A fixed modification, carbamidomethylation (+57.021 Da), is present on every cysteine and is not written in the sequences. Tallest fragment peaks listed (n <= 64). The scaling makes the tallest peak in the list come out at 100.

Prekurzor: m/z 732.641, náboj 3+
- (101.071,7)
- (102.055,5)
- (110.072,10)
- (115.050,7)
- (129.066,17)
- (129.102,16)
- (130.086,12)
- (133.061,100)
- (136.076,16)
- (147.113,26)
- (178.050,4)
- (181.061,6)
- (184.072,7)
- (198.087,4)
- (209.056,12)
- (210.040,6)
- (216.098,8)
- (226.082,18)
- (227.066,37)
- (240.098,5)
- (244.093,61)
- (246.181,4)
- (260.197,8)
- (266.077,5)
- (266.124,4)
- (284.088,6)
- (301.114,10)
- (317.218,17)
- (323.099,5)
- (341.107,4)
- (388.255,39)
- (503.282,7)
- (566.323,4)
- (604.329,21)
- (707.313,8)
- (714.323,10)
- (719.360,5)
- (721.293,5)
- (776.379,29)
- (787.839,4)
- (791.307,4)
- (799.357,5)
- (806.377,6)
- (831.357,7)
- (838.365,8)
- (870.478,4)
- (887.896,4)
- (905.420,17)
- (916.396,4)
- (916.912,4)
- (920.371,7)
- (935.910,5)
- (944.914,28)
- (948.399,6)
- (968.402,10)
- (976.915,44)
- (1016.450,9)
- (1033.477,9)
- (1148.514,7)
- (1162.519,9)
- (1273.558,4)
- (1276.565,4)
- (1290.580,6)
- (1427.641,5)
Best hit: no confident match

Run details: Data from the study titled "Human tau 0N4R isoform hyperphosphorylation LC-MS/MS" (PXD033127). Derived from Homo sapiens. The protease used was trypsin. Measurements were performed with Q Exactive as the instrument.